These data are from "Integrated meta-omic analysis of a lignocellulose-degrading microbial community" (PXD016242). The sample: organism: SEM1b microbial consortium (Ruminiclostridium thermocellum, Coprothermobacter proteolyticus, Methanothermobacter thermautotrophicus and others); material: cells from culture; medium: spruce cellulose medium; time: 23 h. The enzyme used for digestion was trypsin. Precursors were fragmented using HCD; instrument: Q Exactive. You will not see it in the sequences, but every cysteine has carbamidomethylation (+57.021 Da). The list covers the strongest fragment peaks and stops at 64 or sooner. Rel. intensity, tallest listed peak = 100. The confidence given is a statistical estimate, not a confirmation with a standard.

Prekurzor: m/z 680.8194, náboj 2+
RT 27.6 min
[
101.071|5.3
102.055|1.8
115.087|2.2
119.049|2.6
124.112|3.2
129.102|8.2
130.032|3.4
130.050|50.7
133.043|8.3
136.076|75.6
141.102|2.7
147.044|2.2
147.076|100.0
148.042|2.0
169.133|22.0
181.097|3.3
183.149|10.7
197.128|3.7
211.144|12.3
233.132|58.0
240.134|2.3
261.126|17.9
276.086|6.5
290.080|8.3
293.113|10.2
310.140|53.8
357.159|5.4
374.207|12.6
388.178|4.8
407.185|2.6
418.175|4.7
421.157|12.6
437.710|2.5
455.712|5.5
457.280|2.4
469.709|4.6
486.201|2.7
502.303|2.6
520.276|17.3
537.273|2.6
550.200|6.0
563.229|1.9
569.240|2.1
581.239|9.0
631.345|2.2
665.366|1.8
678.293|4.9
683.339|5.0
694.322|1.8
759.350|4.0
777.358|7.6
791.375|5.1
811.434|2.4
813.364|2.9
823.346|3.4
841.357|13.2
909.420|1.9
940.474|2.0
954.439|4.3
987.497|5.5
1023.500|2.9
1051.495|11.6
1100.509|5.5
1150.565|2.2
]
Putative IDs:
- M[+15.9949]LCEKYPLYQ [0.99]
Calculated monoisotopic mass: 1359.6203 Da
From protein: Serine hydroxymethyltransferase (glyA, A3DEB1)
Species: Acetivibrio thermocellus
Neutral mass: 1359.624 Da
Order not shown by the fragments: M1-L2
Marked peaks: {"y1": 147.08, "imm(Y)": 136.08, "a2": 233.13, "y2": 310.14, "y1-NH3": 130.05, "b2": 261.13, "y4": 520.28, "b6": 841.36, "int YPL": 374.21, "b3": 421.16, "int PL": 211.14, "b8": 1051.50, "int PL-CO": 183.15, "y2-NH3": 293.11, "int CEKY": 581.24, "imm(C(cam))": 133.04, "int CE": 290.08, "b6-CH4SO": 777.36, "b4": 550.20, "y8": 1100.51, "b8-CH4SO": 987.50, "b3-CH4SO": 357.16, "imm(Q)": 101.07, "y5": 683.34, "b5": 678.29, "int CEK": 418.18, "b7²⁺": 469.71, "b2-CH4SO": 197.13, "b6-H2O": 823.35, "a6": 813.36, "a8": 1023.50, "b4-CH4SO": 486.20, "int KYPL": 502.30, "int YPLY": 537.27, "y6": 811.43, "b9-CH4SO": 1150.57, "y7": 940.47, "imm(E)": 102.06}